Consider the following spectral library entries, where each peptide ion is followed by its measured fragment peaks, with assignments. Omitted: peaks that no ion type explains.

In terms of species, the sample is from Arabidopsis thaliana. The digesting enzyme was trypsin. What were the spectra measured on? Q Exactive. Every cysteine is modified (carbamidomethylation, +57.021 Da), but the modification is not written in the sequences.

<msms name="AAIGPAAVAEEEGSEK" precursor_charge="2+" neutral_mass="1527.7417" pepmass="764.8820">
<data>
  <Peak MZ="878.3770" intensity="100" annotation="y8"/>
  <Peak MZ="977.4480" intensity="65" annotation="y9"/>
  <Peak MZ="1273.5980" intensity="53" annotation="y13"/>
  <Peak MZ="1216.5680" intensity="43" annotation="y12"/>
  <Peak MZ="1048.4840" intensity="42" annotation="y10"/>
  <Peak MZ="608.7930" intensity="28" annotation="y12++"/>
  <Peak MZ="807.3380" intensity="26" annotation="y7"/>
  <Peak MZ="1119.5190" intensity="23" annotation="y11"/>
  <Peak MZ="297.1570" intensity="21" annotation="int(GPAA)"/>
  <Peak MZ="240.1350" intensity="19" annotation="int(PAA)"/>
  <Peak MZ="226.1190" intensity="18" annotation="int(GPA)"/>
  <Peak MZ="420.2110" intensity="16" annotation="y4"/>
  <Peak MZ="549.2550" intensity="16" annotation="y5"/>
  <Peak MZ="169.0980" intensity="13" annotation="int(PA)"/>
  <Peak MZ="678.2950" intensity="12" annotation="y6"/>
  <Peak MZ="155.0820" intensity="12" annotation="int(GP)"/>
  <Peak MZ="143.0820" intensity="12" annotation="b2"/>
  <Peak MZ="339.2050" intensity="11" annotation="int(AIGP)"/>
  <Peak MZ="313.1880" intensity="10" annotation="b4"/>
  <Peak MZ="410.2400" intensity="10" annotation="b5"/>
  <Peak MZ="242.1520" intensity="9" annotation="int(AIG)"/>
  <Peak MZ="141.1030" intensity="5" annotation="int(PA-CO)"/>
  <Peak MZ="382.2490" intensity="5" annotation="a5"/>
  <Peak MZ="127.0870" intensity="5" annotation="int(GP-CO)"/>
  <Peak MZ="129.1030" intensity="5" annotation="y1-H2O"/>
  <Peak MZ="637.2990" intensity="4" annotation="y13++"/>
</data>
</msms>
Certainty: 99%

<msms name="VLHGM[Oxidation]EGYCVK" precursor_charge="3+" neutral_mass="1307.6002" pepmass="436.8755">
<data>
  <Peak MZ="129.1030" intensity="100" annotation="y1-H2O"/>
  <Peak MZ="147.1140" intensity="62" annotation="y1"/>
  <Peak MZ="136.0760" intensity="62" annotation="Y immonium"/>
  <Peak MZ="130.0870" intensity="60" annotation="y1-NH3"/>
  <Peak MZ="406.2140" intensity="39" annotation="y3"/>
  <Peak MZ="516.7350" intensity="32" annotation="y9-CH4SO++"/>
  <Peak MZ="895.4030" intensity="27" annotation="y8-CH4SO"/>
  <Peak MZ="626.2980" intensity="26" annotation="y5"/>
  <Peak MZ="569.2820" intensity="25" annotation="y4"/>
  <Peak MZ="133.0440" intensity="22" annotation="C(cam) immonium"/>
  <Peak MZ="548.7330" intensity="22" annotation="y9++"/>
  <Peak MZ="246.1820" intensity="20" annotation="y2"/>
  <Peak MZ="185.1660" intensity="20" annotation="a2"/>
</data>
</msms>
Certainty: 99%